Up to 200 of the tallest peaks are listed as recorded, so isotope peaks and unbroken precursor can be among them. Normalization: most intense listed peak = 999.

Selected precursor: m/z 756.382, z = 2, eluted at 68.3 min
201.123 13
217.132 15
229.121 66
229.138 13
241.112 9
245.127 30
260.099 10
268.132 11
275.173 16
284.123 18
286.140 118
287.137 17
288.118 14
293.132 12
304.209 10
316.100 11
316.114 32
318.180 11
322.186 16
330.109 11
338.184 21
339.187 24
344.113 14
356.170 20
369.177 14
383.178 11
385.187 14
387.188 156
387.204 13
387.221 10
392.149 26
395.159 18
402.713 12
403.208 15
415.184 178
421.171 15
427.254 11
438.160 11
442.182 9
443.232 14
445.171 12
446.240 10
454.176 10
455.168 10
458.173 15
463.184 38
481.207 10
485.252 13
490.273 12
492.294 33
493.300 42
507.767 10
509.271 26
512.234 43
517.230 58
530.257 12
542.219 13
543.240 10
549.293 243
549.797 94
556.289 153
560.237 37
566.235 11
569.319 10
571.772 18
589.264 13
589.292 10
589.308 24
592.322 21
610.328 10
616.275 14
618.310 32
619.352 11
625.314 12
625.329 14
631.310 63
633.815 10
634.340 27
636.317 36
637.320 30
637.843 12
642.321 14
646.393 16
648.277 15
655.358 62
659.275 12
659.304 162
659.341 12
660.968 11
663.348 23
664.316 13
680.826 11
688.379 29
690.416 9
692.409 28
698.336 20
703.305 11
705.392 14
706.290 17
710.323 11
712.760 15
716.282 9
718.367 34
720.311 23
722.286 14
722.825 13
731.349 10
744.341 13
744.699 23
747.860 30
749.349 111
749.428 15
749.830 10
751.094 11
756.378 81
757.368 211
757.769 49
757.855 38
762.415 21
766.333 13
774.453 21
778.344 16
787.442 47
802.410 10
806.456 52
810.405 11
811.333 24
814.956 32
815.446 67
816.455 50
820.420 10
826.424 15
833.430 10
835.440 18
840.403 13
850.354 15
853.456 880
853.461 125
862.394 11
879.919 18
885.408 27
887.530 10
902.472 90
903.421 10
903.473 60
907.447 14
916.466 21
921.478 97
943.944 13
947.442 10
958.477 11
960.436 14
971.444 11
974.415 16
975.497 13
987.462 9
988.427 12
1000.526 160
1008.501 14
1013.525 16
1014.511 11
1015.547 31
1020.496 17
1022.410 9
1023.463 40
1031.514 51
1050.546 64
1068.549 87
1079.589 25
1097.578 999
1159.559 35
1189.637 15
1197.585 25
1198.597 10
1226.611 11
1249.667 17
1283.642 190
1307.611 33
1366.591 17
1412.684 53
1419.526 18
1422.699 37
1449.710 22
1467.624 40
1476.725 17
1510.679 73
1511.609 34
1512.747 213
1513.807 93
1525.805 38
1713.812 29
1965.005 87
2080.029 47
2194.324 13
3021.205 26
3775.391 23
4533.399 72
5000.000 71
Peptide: VEGEPFPTVAFYR
P(correct): 0.99
PTMs: none
Theoretical neutral mass: 1510.7456 Da
Intensity explained: 48%
Bond coverage: 10 of 12
Observed mass: 1510.749 Da
Stretches of unproven order: P7-T8, Y12-R13
Fragment ions: 201.123 = a2 | 217.132 = int. PF-CO | 229.121 = b2 | 245.127 = int. PF | 268.132 = b3-H2O | 284.123 = int. GEP | 286.140 = b3 | 316.114 = int. EGE | 318.180 = int. VAF | 338.184 = y2 | 387.188 = a4 | 415.184 = b4 | 443.232 = int. PFPT | 485.252 = y3 | 512.234 = b5 | 549.293 = y9 2+ | 549.797 = y9 2+ 13C | 556.289 = y4 | 631.310 = a6 | 633.815 = y11-NH3 2+ | 642.321 = y11 2+ | 655.358 = y5 | 659.304 = b6 | 698.336 = y12-NH3 2+ | 747.860 = parent-NH3 2+ | 756.378 = parent 2+ | 835.440 = y7-H2O | 853.456 = y7 | 1000.526 = y8 | 1097.578 = y9 | 1226.611 = y10 | 1283.642 = y11 | 1412.684 = y12

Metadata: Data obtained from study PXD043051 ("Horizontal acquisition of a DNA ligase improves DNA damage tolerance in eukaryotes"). The biological material was derived from Adineta vaga. The sample: material: whole animal soluble protein extract. Protein cleavage by trypsin. The instrument was timsTOF Pro.